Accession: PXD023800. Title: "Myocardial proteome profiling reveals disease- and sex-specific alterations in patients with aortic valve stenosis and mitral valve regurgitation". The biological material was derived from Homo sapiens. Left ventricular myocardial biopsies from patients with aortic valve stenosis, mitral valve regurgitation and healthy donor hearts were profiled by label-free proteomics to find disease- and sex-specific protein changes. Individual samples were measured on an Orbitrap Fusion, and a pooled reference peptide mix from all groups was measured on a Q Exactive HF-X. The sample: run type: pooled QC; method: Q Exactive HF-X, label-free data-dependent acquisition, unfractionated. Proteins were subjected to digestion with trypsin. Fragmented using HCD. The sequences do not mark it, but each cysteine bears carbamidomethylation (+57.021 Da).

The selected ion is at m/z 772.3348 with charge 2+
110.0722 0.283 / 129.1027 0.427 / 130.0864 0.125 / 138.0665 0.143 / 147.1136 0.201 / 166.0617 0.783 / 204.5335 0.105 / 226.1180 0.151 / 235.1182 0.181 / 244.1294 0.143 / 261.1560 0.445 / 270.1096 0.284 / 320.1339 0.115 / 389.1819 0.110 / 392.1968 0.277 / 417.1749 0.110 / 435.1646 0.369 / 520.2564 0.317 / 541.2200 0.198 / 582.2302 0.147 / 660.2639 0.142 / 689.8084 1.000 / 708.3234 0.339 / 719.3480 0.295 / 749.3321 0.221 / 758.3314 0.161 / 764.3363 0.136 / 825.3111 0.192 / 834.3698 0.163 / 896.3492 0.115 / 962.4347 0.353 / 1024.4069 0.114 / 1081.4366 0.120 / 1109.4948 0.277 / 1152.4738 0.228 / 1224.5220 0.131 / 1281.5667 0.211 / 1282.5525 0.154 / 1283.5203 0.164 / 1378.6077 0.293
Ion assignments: 110.0722 Imm-H; 129.1027 y1-H2O; 130.0864 y1-NH3; 138.0665 a1; 147.1136 y1; 166.0617 b1; 235.1182 a2; 244.1294 y2-NH3; 261.1560 y2; 270.1096 int(PGD); 320.1339 b3; 392.1968 y3; 417.1749 int(PGDF); 435.1646 b4; 520.2564 y5; 541.2200 b11++; 582.2302 b5; 689.8084 y14++; 719.3480 y7; 825.3111 b8; 834.3698 y8; 896.3492 b9; 962.4347 y10; 1024.4069 b10; 1081.4366 b11; 1109.4948 y11; 1152.4738 b12; 1224.5220 y12; 1281.5667 y13; 1283.5203 b13; 1378.6077 y14
Top hit: (+27.99)-HPGDFGADAQGAMNK
Match confidence: 0.90
Mods: formylation on the N-terminus | Formula: C64H94N20O23S | Monoisotopic mass: 1542.6521 Da | Error: +1.9 ppm | Source protein: Myoglobin (MB, P02144) | Organism: Homo sapiens | Stretches of unproven order: G6-A7